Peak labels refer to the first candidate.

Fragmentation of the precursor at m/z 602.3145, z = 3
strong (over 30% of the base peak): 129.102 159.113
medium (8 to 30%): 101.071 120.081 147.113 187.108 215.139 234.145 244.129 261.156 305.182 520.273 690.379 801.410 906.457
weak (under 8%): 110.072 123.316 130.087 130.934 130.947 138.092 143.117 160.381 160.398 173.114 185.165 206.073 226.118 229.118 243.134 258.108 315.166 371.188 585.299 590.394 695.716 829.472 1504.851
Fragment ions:
159.113: a2
129.102: y1-H2O
147.113: y1
187.108: b2
520.273: y5
906.457: y9
234.145: y2
690.379: y7
305.182: y3
244.129: internal DK
101.071: imm(Q)
801.410: y8-H2O
215.139: internal EL-CO
258.108: internal QE
130.087: y1-NH3
243.134: internal EL
315.166: b3
Top hit: SVQELVDKSEGISQASK
Confidence: very high
Modifications: none | Mass error: +0.1 ppm | Share of listed intensity explained: 72% | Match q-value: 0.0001 | Source protein: Heme-based aerotactic transducer HemAT (hemAT, O07621) | Protein positions: 219-235

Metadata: This one is from Bacillus subtilis subsp. subtilis str. 168. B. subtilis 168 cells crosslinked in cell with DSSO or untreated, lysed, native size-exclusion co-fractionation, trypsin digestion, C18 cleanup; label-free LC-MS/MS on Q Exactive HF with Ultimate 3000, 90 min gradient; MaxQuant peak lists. The sample: strain: 168. Protease: trypsin.